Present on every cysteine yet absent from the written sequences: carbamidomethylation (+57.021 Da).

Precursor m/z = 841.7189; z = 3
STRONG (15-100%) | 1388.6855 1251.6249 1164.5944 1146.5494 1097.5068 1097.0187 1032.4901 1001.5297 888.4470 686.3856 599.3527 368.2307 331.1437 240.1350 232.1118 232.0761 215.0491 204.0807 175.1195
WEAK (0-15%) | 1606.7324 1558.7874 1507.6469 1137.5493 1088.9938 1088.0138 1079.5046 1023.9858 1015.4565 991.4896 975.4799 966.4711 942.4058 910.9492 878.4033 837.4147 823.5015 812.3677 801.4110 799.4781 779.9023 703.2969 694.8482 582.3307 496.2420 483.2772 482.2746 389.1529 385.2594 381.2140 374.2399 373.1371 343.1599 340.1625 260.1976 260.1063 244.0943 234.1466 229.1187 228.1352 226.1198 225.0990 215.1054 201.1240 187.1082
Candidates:
#1 ACVENEFDGIHSYLSDSPQNLK 0.99
PTMs: only the fixed ones
Theoretical neutral mass: 2522.1384 Da
Matched intensity: 68%
Backbone bonds with an ion: 17 of 21
Protein: Carboxylic ester hydrolase (A0A8R2AJI1)
Residues: 292-313
Protein's organism: Bombyx mori
Fragment ions:
201.1240: internal LS
204.0807: a2
225.0990: internal HS
226.1198: internal PQ
228.1352: internal NL
229.1187: internal VE
232.0761: b2
232.1118: internal CV-28
244.0943: internal EN
260.1063: internal CV
260.1976: y2
331.1437: b3
340.1625: internal PQN
343.1599: internal VEN
373.1371: internal ENE
374.2399: y3
389.1529: internal CVE
582.3307: y5-17
599.3527: y5
686.3856: y6
694.8482: y12^2+
779.9023: y14^2+
801.4110: y7
837.4147: y15^2+
888.4470: y8
910.9492: y16^2+
966.4711: y17-18^2+
975.4799: y17^2+
1001.5297: y9
1023.9858: y18-17^2+
1032.4901: y18^2+
1088.0138: y19-18^2+
1097.0187: y19^2+
1137.5493: y20-18^2+
1146.5494: y20^2+
1164.5944: y10
1251.6249: y11
1388.6855: y12
1558.7874: y14

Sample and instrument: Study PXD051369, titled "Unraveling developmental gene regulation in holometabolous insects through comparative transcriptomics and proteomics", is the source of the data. Source organism: Bombyx mori. Conditions of this sample: material: whole animal; time: pupa, day 3 post-pupation; stage: pupa. Cleavage enzyme: trypsin. Recorded with HCD fragmentation (instrument: Orbitrap Exploris 480).